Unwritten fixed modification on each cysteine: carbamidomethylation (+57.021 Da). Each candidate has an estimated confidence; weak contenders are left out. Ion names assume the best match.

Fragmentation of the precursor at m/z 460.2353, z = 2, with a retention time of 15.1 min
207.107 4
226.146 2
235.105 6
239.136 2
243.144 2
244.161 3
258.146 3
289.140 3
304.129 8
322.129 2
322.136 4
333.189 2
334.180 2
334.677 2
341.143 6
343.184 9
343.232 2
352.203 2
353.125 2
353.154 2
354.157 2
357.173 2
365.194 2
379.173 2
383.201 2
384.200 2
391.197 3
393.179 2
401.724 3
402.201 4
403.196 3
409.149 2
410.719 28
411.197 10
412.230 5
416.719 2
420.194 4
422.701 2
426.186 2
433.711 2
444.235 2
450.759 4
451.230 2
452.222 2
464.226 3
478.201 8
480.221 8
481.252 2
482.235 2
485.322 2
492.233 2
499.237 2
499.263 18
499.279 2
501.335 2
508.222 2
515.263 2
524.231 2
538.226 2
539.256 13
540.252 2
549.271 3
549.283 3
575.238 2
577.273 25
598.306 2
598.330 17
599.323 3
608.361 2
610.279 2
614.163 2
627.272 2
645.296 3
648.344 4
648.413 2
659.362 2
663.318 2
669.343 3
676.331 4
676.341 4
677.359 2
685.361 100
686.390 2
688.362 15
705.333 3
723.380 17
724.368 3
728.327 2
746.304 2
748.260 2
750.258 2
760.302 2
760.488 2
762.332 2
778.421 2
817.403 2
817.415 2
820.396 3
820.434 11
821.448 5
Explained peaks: {"412.23": "y_3", "499.26": "y_4", "598.33": "y_5", "685.36": "y_6", "343.18": "y_6^2+", "416.72": "y_7^2+", "235.11": "b_2", "322.14": "b_3", "645.30": "b_6", "258.15": "y_2-NH3", "481.25": "y_4-H2O", "482.24": "y_4-NH3", "334.18": "y_6-H2O^2+", "304.13": "b_3-H2O", "403.20": "b_4-H2O", "451.23": "p-H2O^2+", "353.15": "internal SHQ", "411.20": "internal SVSH", "452.22": "internal VSHQ"}
Assignment: SFSVSHQK, firm, 99%
Modified residues: none
Precursor mass error: +0.1 ppm
Intensity explained: 40%
Bond coverage: 6 of 7
From protein: Ribonuclease FAU-1 (NEF87_004668, A0ABY6HXX9)
Protein positions: 386-393
Organism: Candidatus Lokiarchaeum
Precursor neutral mass: 918.456 Da
Order taken from the database: Q7-K8

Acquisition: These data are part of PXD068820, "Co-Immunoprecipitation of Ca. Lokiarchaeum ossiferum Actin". The sample was prepared from Candidatus Lokiarchaeum ossiferum. Sample details: material: formaldehyde-crosslinked cell lysate; treatment: anti-Lokiactin antibody pull-down; extract: immunoprecipitation, on-bead digest. The proteins were cleaved with trypsin. These spectra were measured on timsTOF HT.